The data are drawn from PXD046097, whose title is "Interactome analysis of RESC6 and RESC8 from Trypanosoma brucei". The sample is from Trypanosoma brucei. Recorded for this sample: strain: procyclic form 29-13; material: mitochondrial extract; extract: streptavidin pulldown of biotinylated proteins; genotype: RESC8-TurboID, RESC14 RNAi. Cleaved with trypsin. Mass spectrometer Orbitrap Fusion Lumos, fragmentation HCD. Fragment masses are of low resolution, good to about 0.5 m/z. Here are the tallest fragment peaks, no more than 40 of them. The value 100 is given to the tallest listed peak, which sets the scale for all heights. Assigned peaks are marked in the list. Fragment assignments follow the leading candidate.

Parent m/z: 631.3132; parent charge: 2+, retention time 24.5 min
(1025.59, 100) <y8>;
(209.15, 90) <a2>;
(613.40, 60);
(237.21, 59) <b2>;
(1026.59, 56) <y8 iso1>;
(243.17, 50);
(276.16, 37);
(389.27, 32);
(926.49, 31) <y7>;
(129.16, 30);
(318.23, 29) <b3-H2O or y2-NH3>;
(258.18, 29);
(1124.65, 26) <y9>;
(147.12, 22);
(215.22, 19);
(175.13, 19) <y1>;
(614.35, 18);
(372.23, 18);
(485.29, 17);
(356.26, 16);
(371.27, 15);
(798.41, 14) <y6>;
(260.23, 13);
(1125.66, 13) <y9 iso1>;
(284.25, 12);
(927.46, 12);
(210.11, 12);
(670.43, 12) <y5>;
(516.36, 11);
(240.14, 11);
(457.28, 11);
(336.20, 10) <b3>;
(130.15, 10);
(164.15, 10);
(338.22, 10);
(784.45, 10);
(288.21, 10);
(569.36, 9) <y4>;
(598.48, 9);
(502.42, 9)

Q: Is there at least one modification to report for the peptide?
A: Yes. What should be reported: carbamidomethylation on C9.

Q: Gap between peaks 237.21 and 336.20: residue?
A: That is a gap of 98.99, so it matches valine (V) (residue mass 99.07).

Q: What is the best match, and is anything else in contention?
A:
  HVVQQTSFC[Carbamidomethyl]R (99%)

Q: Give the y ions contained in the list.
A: y1, y4, y5, y6, y7, y8 and y9.

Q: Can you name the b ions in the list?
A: b2 and b3.

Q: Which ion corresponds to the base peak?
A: The signal at m/z 1025.59 is annotated y8: the last 8 residues (VQQTSFCR), charge 1+.

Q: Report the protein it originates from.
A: Metaxin glutathione S-transferase domain-containing protein (Tb10.70.7770, Q38CI9), residues 154 to 163.